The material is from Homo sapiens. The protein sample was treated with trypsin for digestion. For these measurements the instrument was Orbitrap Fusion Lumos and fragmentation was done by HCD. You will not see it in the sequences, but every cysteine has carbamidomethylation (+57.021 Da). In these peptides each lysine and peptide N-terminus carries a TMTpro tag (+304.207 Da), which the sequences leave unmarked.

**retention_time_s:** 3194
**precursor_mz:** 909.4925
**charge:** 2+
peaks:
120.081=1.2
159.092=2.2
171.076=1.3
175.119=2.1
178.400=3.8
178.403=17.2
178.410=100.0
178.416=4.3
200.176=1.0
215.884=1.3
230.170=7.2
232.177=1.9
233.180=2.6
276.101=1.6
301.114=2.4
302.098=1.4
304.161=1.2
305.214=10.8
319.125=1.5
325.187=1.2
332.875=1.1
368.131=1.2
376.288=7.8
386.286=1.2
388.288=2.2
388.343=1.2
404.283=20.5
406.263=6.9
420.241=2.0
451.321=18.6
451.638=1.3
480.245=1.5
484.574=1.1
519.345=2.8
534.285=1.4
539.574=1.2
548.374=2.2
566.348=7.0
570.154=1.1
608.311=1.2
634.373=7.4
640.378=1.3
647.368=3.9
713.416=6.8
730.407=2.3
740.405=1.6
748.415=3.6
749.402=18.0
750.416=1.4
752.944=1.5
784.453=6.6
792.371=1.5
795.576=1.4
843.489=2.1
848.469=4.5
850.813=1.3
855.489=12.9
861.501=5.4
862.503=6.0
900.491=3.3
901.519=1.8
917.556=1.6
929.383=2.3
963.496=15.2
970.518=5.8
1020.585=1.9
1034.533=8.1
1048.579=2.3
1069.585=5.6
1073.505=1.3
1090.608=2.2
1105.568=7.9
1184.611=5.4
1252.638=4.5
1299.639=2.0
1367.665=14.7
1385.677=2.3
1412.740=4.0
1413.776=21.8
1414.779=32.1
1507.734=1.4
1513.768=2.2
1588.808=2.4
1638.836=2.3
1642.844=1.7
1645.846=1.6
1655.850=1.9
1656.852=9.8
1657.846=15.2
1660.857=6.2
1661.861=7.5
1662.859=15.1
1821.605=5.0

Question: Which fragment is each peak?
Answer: Imm-F (120.08) | intact tag (305.21) | b1 (406.26) | y1 (451.32) | b2 (519.35) | y2 (566.35) | b3 (634.37) | y3 (713.42) | b4 (749.40) | y4 (784.45) | b5 (848.47) | y5 (855.49) | prec-18(2+) (900.49) | b6 (963.50) | y6 (970.52) | b7 (1034.53) | y7 (1069.59) | b8 (1105.57) | y8 (1184.61) | b9 (1252.64) | y9 (1299.64) | b10 (1367.67)

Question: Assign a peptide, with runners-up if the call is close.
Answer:
- TLDDVDAAFDK [secure]

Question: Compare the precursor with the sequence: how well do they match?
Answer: m/z (calc) = 909.4925; error = 0.0 ppm.

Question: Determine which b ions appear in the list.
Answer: b1, b2, b3, b4, b5, b6, b7, b8, b9 and b10.